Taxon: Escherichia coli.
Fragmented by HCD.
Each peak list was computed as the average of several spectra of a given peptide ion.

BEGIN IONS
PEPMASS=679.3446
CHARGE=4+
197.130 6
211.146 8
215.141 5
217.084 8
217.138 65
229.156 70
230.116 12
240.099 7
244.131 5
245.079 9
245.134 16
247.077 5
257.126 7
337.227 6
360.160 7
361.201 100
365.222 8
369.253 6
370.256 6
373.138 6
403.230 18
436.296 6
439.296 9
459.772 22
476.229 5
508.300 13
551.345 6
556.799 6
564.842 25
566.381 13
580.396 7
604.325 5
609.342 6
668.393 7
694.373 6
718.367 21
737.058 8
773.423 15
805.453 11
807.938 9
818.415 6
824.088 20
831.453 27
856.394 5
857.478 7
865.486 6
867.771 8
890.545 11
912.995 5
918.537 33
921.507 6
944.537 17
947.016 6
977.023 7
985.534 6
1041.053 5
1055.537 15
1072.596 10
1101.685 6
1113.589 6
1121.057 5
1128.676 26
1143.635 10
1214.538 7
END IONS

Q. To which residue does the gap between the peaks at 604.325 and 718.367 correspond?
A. Taking the difference yields 114.042, in agreement with asparagine (N), residue mass 114.043.

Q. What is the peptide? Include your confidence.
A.
1) LMDEQQQQVKDDIAQLLNKDWR (near certain, 99%)

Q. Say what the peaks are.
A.
217.08,internal DE-CO
217.14,a2
244.13,internal KD
245.08,internal DE
245.13,b2
247.08,internal MD
257.13,internal QQ
360.16,b3
361.20,y2
373.14,internal DEQ
476.23,y3
604.33,y4
718.37,y5
807.94,y13²⁺
824.09,y20³⁺
831.45,y6
857.48,y14²⁺
867.77,y21³⁺
913.00,y15-NH3²⁺
921.51,y15²⁺
944.54,y7
977.02,y16-NH3²⁺
985.53,y16²⁺
1041.05,y17-NH3²⁺
1072.60,y8
1113.59,y18²⁺
1143.64,y9

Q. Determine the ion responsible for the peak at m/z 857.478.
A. For m/z 857.478, the assignment is y14²⁺: the last 14 residues (VKDDIAQLLNKDWR), charge 2+.

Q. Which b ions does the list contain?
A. b2 and b3.

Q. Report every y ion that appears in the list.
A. y2, y3, y4, y5, y6, y7, y8, y9, y13, y14, y15, y16, y18, y20 and y21.

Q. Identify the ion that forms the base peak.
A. At m/z 361.201: y2, corresponding to the last 2 residues (WR), charge 1+.